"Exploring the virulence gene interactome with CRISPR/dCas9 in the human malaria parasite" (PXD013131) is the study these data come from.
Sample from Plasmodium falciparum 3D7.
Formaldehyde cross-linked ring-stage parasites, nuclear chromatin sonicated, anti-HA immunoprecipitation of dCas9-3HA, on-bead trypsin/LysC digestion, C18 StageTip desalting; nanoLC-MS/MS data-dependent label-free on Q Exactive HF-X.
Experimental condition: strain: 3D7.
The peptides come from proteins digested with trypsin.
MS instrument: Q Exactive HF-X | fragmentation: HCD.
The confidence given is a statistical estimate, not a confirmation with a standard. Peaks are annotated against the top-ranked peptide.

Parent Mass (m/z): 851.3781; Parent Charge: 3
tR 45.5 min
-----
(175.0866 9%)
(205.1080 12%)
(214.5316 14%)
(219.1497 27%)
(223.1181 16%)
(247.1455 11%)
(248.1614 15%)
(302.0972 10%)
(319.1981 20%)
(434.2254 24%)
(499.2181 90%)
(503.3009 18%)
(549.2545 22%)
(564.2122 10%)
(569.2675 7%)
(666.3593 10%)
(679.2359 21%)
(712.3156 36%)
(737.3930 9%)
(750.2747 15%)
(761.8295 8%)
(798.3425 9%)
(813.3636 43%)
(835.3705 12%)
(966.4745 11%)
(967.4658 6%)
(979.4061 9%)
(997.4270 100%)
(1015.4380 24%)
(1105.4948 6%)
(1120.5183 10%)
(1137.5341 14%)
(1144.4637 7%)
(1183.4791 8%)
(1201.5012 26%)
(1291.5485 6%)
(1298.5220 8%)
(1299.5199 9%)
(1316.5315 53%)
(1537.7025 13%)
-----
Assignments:
248.16	y2
319.20	y3
434.23	y4
549.25	y5
712.32	y6
813.36	y7
1015.44	y8
1144.46	y9
1201.50	y10
1316.53	y11
247.15	b2
503.30	b4
666.36	b5
737.39	b6
966.47	b8
1137.53	b10
569.27	b10²⁺
1537.70	b14
997.43	y8-H2O
499.22	y8-H2O²⁺
1183.48	y10-H2O
1298.52	y11-H2O
1299.52	y11-NH3
1120.52	b10-NH3
219.15	a2
302.10	int DGE
Proposed peptide: VFKQYANDNGVDGEW(ox)TYDDATK, probability 90%
Mods: oxidation on W15; Chemical formula: C112H158N28O41; Calculated monoisotopic mass: 2551.1139 Da; Explained intensity: 80%; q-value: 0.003; Source protein: Immunoglobulin G-binding protein G (spg, P06654); Protein's organism: Streptococcus sp.; Observed mass: 2551.112 Da; Order not fixed by the main ion series: V1-F2, K3-Q4, N7-D8, N9-G10, T21-K22